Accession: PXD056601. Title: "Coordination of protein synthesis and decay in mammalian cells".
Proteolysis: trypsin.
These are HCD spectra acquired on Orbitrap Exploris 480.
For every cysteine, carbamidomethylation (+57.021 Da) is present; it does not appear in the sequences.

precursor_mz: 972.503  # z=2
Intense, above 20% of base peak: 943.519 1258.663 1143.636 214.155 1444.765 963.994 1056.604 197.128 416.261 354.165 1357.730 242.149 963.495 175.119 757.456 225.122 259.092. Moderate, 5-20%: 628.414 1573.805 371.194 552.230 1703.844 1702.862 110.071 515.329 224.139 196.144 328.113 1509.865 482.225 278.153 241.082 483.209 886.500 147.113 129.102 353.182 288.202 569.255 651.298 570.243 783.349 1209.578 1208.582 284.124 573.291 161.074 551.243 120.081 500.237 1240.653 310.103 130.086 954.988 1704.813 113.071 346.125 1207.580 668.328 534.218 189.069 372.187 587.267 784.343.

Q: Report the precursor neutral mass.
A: With 1.00728 as the proton mass, (m/z − 1.00728) × 2 = 1942.991 Da.

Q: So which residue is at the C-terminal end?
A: R (arginine).

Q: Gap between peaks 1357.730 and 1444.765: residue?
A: The gap is 87.035, which matches serine (S), residue mass 87.032.

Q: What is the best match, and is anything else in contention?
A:
1. QLEESVDSLGEELVQLR	high

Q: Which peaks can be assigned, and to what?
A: 175.119 -> y1, 214.155 -> a2, 224.139 -> b2-H2O, 225.122 -> b2-NH3, 241.082 -> EE-H2O internal, 242.149 -> b2, 259.092 -> EE internal, 288.202 -> y2, 328.113 -> EES-H2O internal, 346.125 -> EES internal, 353.182 -> b3-H2O, 354.165 -> b3-NH3, 371.194 -> b3, 416.261 -> y3, 482.225 -> b4-H2O, 483.209 -> b4-NH3, 500.237 -> b4, 515.329 -> y4, 569.255 -> b5-H2O, 570.243 -> b5-NH3, 587.267 -> b5, 628.414 -> y5, 668.328 -> b6-H2O, 757.456 -> y6, 783.349 -> b7-H2O, 784.343 -> b7-NH3, 886.500 -> y7, 943.519 -> y8, 963.495 -> precursor-H2O²⁺, 963.994 -> precursor-NH3²⁺, 1056.604 -> y9, 1143.636 -> y10, 1240.653 -> y11-H2O, 1258.663 -> y11, 1357.730 -> y12, 1444.765 -> y13, 1573.805 -> y14, 1702.862 -> y15

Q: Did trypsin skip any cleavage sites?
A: It has none.